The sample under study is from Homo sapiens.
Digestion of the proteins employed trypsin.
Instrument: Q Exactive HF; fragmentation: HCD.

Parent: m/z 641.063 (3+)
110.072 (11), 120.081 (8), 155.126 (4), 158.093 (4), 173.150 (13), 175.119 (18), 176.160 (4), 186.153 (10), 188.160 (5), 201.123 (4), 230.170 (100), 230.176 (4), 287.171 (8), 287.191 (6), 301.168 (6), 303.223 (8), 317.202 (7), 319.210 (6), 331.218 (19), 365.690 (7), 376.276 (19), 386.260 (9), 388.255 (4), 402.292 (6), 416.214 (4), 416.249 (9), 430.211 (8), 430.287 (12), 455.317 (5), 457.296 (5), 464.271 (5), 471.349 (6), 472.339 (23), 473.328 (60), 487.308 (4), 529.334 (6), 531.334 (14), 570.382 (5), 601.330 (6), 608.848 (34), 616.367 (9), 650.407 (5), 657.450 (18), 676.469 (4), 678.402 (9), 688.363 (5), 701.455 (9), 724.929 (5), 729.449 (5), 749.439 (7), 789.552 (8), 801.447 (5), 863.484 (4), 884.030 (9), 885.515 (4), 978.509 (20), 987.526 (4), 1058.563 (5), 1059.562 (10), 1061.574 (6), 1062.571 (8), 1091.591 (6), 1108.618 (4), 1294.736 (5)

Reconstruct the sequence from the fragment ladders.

Neutral precursor mass: 1920.167 Da, from m/z 641.063 at charge 3+.

In the b series, reading runs from the N-terminus and begins at a proton (1.007):
b1 331.218: +330.211 = T with the terminal +229.16
b2 430.287: +99.069 = V
b3 531.334: +101.047 = T
b4 678.402: +147.068 = F
b5 749.439: +71.037 = A
b6 863.484: +114.045 = N
b7 978.509: +115.025 = D
b8 1091.591: +113.082 = L/I
From: last b ion; to: whole peptide (MH+ - H2O); difference: 811.57 = an unresolved gap

The steps fix (tmt)-TVTFANDL[gap 811.57], where a mass stands for residues that they leave open. Leu and Ile weigh the same, so both are written L.

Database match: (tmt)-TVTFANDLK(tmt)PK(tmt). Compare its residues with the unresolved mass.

- K(tmt)PK(tmt): calculated 811.569, observed 811.57
The peptide's calculated mass is 1920.165 Da.

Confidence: very strong, 99%
Ions assigned: 120.081 [Imm-F], 230.170 [tag ion], 303.223 [a1], 331.218 [b1], 376.276 [y1], 402.292 [a2], 430.287 [b2], 455.317 [y2-H2O], 472.339 [y4^2+], 473.328 [y2], 531.334 [b3], 650.407 [a4], 678.402 [b4], 724.929 [b9^2+], 749.439 [b5], 863.484 [b6], 978.509 [b7], 1091.591 [b8]